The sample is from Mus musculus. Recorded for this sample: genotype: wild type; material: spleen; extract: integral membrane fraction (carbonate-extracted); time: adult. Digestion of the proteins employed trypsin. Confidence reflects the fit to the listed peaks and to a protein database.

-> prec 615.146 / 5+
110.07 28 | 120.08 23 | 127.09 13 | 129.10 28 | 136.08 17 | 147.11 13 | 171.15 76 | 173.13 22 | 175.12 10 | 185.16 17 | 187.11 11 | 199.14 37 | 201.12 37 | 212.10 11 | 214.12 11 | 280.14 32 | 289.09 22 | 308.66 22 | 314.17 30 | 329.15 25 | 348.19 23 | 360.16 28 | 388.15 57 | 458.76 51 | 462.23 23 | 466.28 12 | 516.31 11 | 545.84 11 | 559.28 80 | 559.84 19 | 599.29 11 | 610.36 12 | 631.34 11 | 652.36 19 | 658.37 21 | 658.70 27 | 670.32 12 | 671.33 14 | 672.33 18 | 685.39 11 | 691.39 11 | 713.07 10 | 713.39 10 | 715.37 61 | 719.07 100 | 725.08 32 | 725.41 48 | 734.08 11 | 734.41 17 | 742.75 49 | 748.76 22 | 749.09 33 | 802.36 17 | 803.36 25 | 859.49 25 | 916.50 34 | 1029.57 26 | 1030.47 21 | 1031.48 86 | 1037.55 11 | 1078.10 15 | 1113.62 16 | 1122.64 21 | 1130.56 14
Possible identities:
- RPEKPVLQGLTFTLHPGTVTALVGPNGSGK, probability 0.90
PTMs: none | Share of listed intensity explained: 41% | Cleavages seen: 14 of 29 | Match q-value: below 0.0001 | From protein: Antigen peptide transporter 2 (Tap2, P36371) | Neutral mass: 3070.694 Da
Annotated peaks: imm(H) at 110.07; imm(F) at 120.08; y1-H2O at 129.10; y1 at 147.11; y2-NH3 at 187.11; y6^2+ at 280.14; y7^2+ at 308.66; y4 at 348.19; y5 at 462.23; b8-NH3^2+ at 466.28; y6 at 559.28; b10^2+ at 559.84; y7-NH3 at 599.29; b11^2+ at 610.36; b18^3+ at 658.37; b18^3+ 13C at 658.70; b19^3+ at 691.39; y8 at 715.37; b20^3+ at 725.08; b13-H2O^2+ at 725.41; b13^2+ at 734.41; b21^3+ at 748.76; b21^3+ 13C at 749.09; b15^2+ at 859.49; b20-H2O^2+ at 1078.10; b21-H2O^2+ at 1113.62; b21^2+ at 1122.64